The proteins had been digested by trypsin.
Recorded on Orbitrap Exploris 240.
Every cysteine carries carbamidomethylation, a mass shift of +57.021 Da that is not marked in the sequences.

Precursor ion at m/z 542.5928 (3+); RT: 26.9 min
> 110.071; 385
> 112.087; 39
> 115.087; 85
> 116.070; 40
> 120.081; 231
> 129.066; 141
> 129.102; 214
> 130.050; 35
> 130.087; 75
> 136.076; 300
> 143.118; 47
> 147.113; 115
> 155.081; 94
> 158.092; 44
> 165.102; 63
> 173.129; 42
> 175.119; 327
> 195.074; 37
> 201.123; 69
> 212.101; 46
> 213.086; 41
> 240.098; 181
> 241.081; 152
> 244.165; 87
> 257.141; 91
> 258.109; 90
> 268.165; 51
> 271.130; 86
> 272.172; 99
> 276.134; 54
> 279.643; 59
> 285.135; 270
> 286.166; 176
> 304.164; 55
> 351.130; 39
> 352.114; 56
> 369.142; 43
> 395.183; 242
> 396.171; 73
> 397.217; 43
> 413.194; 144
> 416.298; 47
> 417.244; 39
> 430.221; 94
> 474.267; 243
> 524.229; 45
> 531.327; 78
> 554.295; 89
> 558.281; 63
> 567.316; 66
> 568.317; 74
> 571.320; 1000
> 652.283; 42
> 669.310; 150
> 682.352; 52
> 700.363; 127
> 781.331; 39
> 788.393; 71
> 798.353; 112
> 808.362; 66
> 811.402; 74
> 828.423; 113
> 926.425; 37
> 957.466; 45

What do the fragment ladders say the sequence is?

For the precursor at m/z 542.5928 in charge state 3+, the neutral mass is 1624.757 Da.

With water plus a proton (19.018) as the starting point, the y ladder from the C-terminus reads:
y1 175.119: +156.101 = R
y2 304.164: +129.045 = E
y3 417.244: +113.080 = L/I
y4 474.267: +57.023 = G
y5 571.320: +97.053 = P
y6 700.363: +129.043 = E
y7 828.423: +128.060 = Q
y8 957.466: +129.043 = E
Subtracting the last y ion from MH+: 668.30 = a gap, left open

We read the b series from the N-terminus, starting from a proton (1.007):
b2 285.135: +284.128 = a gap that could be F + H
b3 413.194: +128.059 = Q
b5 669.310: +256.116 = a gap consistent with Q + Q
b6 798.353: +129.043 = E

Result: [284.128]Q[256.116]EQEPGLER, incomplete where a mass is shown. L is written for L/I.

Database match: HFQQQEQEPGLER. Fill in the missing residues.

284.128 = HF (calculated 284.127)
256.116 = QQ (calculated 256.117)
The whole peptide comes to 1624.759 Da, against 1624.757 measured.

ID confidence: 99%
Fragment matches:
m/z 110.071: Imm-H
m/z 112.087: Imm-R-NH3
m/z 120.081: Imm-F
m/z 155.081: internal-PG
m/z 158.092: y1-NH3
m/z 175.119: y1
m/z 240.098: internal-QE-H2O
m/z 257.141: a2
m/z 258.109: internal-QE
m/z 268.165: internal-PGL
m/z 271.130: b4++
m/z 276.134: internal-FQ
m/z 285.135: b2
m/z 286.166: y5++
m/z 304.164: y2
m/z 395.183: b3-H2O
m/z 396.171: b3-NH3
m/z 413.194: b3
m/z 417.244: y3
m/z 474.267: y4
m/z 524.229: b4-NH3
m/z 554.295: y5-NH3
m/z 571.320: y5
m/z 652.283: b5-NH3
m/z 669.310: b5
m/z 682.352: y6-H2O
m/z 700.363: y6
m/z 781.331: b6-NH3
m/z 798.353: b6
m/z 811.402: y7-NH3
m/z 828.423: y7
m/z 957.466: y8